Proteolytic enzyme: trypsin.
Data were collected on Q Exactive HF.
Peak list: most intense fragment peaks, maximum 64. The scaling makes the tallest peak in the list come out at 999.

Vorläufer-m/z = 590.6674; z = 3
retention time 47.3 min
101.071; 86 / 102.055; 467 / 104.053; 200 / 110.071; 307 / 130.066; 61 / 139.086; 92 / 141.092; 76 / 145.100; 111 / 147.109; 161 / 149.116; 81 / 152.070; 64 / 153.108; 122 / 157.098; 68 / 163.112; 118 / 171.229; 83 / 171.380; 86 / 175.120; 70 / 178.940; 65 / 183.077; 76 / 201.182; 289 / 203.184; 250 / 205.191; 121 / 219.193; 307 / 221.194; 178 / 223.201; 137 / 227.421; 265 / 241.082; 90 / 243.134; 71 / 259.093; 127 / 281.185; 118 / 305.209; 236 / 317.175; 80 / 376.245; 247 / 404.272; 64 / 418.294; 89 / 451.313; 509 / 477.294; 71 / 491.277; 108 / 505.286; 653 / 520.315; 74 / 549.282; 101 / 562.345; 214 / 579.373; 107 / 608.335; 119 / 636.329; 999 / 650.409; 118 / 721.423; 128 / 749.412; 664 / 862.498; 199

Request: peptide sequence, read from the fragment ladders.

The precursor has m/z 590.6674 and charge 3+, which gives a neutral mass of 1768.980 Da.

y series from the C-terminal end, starting value H2O + H+ (19.018):
y1 451.313: +432.295 = K(+304.21)
y2 579.373: +128.060 = Q
y3 650.409: +71.036 = A
From the final y ion to the full peptide (MH+): 1119.58 = a gap that this step does not resolve

b ions: N-terminus first, starting mass one proton (1.007):
b1 376.245: +375.238 = A with the terminal +304.21
b2 505.286: +129.041 = E
b3 636.329: +131.043 = M
b4 749.412: +113.083 = L/I
b5 862.498: +113.086 = L/I

The complement of y 650.409 lies 258.09 from b 862.498: a gap consistent with E + E

Sequence with mass gaps: [iTRAQ8plex]-AEMLL[258.09 Da]AQK[iTRAQ8plex]. Leu and Ile weigh the same, so both are written L.

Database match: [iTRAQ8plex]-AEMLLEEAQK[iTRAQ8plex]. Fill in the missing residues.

- EE: calculated 258.085, observed 258.09
Total: 1768.985 Da calculated, 1768.980 Da from the precursor.

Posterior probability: 99%
Fragment ions: 101.071 is imm(Q) | 102.055 is imm(E) | 104.053 is imm(M) | 241.082 is int(EE-H2O) | 243.134 is int(LE) | 259.093 is int(EE) | 305.209 is cleaved tag | 376.245 is b1 | 451.313 is y1 | 477.294 is a2 | 505.286 is b2 | 562.345 is y2-NH3 | 579.373 is y2 | 608.335 is a3 | 636.329 is b3 | 650.409 is y3 | 749.412 is b4 | 862.498 is b5